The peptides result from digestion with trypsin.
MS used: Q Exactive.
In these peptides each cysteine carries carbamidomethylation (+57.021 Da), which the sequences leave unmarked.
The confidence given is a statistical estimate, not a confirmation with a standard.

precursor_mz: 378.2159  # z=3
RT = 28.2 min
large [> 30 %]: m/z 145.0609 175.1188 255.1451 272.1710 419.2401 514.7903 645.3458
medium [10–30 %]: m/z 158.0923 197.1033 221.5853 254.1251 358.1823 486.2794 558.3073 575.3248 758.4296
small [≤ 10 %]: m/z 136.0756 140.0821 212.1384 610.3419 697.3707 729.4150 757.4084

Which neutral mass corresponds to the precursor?
Subtract 1.00728 from the m/z and multiply the result by 3: 1131.626 Da.

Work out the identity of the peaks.
175.1188	y1 +R
272.1710	y2 +P
419.2401	y3 +F
145.0609	b2 +SG
358.1823	b4 +GR
158.0923	y1-NH3
255.1451	y2-NH3
645.3458	y5-NH3
758.4296	y6-NH3
486.2794	y8-NH3(2+)
514.7903	y9-NH3(2+)
697.3707	b7-NH3

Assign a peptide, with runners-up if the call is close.
SGGRLSRFPR (prob. 99%)

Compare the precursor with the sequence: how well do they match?
That is an error of -0.2 ppm, since the calculated m/z is 378.2160.

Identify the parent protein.
Azurocidin (AZU1, P20160), residues 159 to 168.

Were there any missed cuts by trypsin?
No cut occurred after R4 and R7, so the count is 2.